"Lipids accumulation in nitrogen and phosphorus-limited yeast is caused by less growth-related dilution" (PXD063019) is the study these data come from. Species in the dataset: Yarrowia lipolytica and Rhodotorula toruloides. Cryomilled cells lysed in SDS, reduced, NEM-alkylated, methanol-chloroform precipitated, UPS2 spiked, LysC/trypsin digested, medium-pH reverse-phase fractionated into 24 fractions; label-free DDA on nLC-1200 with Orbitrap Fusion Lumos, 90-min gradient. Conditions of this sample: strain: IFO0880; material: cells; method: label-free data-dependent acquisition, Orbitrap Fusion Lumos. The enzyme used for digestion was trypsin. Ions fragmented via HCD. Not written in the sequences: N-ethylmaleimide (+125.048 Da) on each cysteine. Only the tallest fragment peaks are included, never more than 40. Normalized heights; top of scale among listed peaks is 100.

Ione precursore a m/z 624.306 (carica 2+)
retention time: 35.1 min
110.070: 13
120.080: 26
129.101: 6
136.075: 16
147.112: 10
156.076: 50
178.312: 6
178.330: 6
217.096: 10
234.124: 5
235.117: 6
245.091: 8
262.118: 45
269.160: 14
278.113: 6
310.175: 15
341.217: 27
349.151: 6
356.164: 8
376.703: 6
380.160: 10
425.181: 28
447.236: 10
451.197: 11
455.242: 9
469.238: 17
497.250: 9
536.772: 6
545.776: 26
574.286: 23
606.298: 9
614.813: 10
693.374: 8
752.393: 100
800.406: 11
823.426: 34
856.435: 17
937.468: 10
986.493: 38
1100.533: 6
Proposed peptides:
- FNYAPANEPPK - very high
Mods: none | Elemental formula: C58H82N14O17 | Monoisotopic mass: 1246.5982 Da | Matched intensity: 54% | Backbone bonds with an ion: 6 of 10 | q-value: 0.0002 | Residues whose order the peaks leave open: P5-E8
Explained peaks:
110.070: 13 = ?
120.080: 26 = F immonium
129.101: 6 = y1-18
136.075: 16 = Y immonium
147.112: 10 = y1
156.076: 50 = ?
178.312: 6 = ?
178.330: 6 = ?
217.096: 10 = ?
234.124: 5 = a2
235.117: 6 = ?
245.091: 8 = b2-17
262.118: 45 = b2
269.160: 14 = ?
278.113: 6 = int(NY)
310.175: 15 = ?
341.217: 27 = y3
349.151: 6 = int(NYA)
356.164: 8 = ?
376.703: 6 = y7^2
380.160: 10 = ?
425.181: 28 = b3
447.236: 10 = ?
451.197: 11 = ?
455.242: 9 = ?
469.238: 17 = ?
497.250: 9 = ?
536.772: 6 = ?
545.776: 26 = ?
574.286: 23 = ?
606.298: 9 = ?
614.813: 10 = ?
693.374: 8 = ?
752.393: 100 = y7
800.406: 11 = ?
823.426: 34 = y8
856.435: 17 = ?
937.468: 10 = ?
986.493: 38 = y9
1100.533: 6 = y10